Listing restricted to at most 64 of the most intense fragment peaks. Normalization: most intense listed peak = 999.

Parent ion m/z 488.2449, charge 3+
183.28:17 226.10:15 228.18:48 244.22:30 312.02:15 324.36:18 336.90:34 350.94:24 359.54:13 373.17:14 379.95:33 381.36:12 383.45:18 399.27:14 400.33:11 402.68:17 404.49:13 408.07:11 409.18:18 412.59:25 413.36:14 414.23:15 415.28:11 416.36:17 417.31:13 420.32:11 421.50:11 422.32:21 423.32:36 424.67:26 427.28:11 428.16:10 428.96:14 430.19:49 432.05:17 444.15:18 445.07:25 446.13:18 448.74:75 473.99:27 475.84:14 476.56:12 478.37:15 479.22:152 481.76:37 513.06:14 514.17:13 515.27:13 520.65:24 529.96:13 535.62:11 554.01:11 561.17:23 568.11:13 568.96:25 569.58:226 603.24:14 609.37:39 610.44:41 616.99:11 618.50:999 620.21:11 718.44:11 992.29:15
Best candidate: VKPPRS(ph)PS(ph)PLPK (99%)
Mods: phosphorylation on S6 and phosphorylation on S8; Chemical formula: C60H105N17O21P2; Monoisotopic mass: 1461.7146 Da; Precursor error: -1.2 ppm; Protein match: Receptor-transporting protein 4 (Rtp4, Q9ER80); Location: 174-185; Organism: Mus musculus
Marked peaks:
183.28 17 ?
226.10 15 ?
228.18 48 b2
244.22 30 y2
312.02 15 ?
324.36 18 ?
336.90 34 ?
350.94 24 y6-H2O++
359.54 13 ?
373.17 14 ?
379.95 33 ?
381.36 12 ?
383.45 18 ?
399.27 14 ?
400.33 11 ?
402.68 17 ?
404.49 13 ?
408.07 11 ?
409.18 18 ?
412.59 25 ?
413.36 14 ?
414.23 15 ?
415.28 11 ?
416.36 17 ?
417.31 13 ?
420.32 11 ?
421.50 11 ?
422.32 21 b4
423.32 36 ?
424.67 26 ?
427.28 11 ?
428.16 10 ?
428.96 14 ?
430.19 49 ?
432.05 17 ?
444.15 18 ?
445.07 25 ?
446.13 18 ?
448.74 75 ?
473.99 27 ?
475.84 14 ?
476.56 12 ?
478.37 15 ?
479.22 152 ?
481.76 37 ?
513.06 14 ?
514.17 13 ?
515.27 13 ?
520.65 24 y9-H3PO4++
529.96 13 ?
535.62 11 ?
554.01 11 ?
561.17 23 ?
568.11 13 ?
568.96 25 ?
569.58 226 y10-H3PO4++ or y9++
603.24 14 ?
609.37 39 ?
610.44 41 ?
616.99 11 ?
618.50 999 y10++
620.21 11 ?
718.44 11 ?
992.29 15 ?

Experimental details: Source species: Mus musculus. Recorded for this sample: strain: JAWS II; extract: TiO2 phosphopeptide enrichment. Spectra were acquired on LTQ Orbitrap Elite. Fragments were measured at unit resolution, so match them within 0.5 m/z.